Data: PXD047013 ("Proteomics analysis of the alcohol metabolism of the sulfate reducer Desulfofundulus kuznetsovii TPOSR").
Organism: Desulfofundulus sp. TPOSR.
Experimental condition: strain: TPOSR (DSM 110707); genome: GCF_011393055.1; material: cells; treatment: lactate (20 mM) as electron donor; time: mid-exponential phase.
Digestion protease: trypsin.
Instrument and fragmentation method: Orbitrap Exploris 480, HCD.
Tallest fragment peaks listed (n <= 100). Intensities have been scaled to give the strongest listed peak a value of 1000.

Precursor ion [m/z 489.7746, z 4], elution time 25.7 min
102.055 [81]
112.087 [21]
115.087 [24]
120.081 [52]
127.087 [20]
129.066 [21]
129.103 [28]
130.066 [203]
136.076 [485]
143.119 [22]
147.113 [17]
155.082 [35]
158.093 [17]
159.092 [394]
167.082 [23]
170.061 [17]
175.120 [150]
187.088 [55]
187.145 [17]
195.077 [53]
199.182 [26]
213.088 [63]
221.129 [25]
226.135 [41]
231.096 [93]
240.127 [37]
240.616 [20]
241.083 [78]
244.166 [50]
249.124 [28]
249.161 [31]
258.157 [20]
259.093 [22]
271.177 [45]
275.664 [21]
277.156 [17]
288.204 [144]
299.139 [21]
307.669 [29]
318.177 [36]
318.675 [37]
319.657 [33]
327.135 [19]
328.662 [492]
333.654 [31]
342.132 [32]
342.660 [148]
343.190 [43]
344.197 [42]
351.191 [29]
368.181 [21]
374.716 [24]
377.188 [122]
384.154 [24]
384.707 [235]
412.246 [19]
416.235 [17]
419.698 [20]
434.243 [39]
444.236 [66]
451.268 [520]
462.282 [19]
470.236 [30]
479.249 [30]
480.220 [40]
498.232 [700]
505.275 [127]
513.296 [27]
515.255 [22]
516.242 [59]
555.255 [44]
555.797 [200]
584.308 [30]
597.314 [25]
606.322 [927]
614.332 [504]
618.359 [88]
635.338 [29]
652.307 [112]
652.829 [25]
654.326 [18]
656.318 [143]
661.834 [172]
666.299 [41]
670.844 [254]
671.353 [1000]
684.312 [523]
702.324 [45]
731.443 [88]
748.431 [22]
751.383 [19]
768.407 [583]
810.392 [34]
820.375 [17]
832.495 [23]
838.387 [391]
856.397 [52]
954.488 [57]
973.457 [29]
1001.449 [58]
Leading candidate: unidentified
Precursor neutral mass: 1955.069 Da